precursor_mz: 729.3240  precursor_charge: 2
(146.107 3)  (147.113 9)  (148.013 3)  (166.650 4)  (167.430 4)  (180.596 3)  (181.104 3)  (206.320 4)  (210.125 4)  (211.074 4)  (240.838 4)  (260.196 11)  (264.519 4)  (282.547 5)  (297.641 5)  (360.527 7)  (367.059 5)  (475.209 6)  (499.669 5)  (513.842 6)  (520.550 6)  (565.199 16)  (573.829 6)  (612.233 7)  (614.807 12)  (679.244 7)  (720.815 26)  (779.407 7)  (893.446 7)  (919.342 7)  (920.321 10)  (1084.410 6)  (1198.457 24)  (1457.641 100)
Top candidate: [-17.0265]-QNSDHNNGSFNLK
ID confidence: 90%
Elemental formula: C60H88N20O23 | Mass error: +0.2 ppm | Protein match: General transcription factor IIE subunit 2 (Gtf2e2, Q9D902) | Location: 54-66
Peaks accounted for:
(146.107 3)(none)  (147.113 9)(y1)  (148.013 3)(none)  (166.650 4)(none)  (167.430 4)(none)  (180.596 3)(none)  (181.104 3)(none)  (206.320 4)(none)  (210.125 4)(none)  (211.074 4)(none)  (240.838 4)(none)  (260.196 11)(y2)  (264.519 4)(none)  (282.547 5)(none)  (297.641 5)(none)  (360.527 7)(none)  (367.059 5)(none)  (475.209 6)(none)  (499.669 5)(none)  (513.842 6)(none)  (520.550 6)(none)  (565.199 16)(b5)  (573.829 6)(none)  (612.233 7)(none)  (614.807 12)(none)  (679.244 7)(b6)  (720.815 26)(p-NH3^2)  (779.407 7)(y7)  (893.446 7)(y8)  (919.342 7)(b9-H2O)  (920.321 10)(b9-NH3)  (1084.410 6)(b10)  (1198.457 24)(b11)  (1457.641 100)(p)

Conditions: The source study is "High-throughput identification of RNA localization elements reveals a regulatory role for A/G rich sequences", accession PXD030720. Taxonomy: Mus musculus. The sample: material: RNA pull-down eluate from differentiated neuronal cell lysate; extract: desthiobiotinylated RNA affinity purification. Proteolysis was carried out with trypsin. Analysis was carried out on Q Exactive HF. Fragment m/z values are singly charged equivalents where a charge could be assigned, and as recorded otherwise.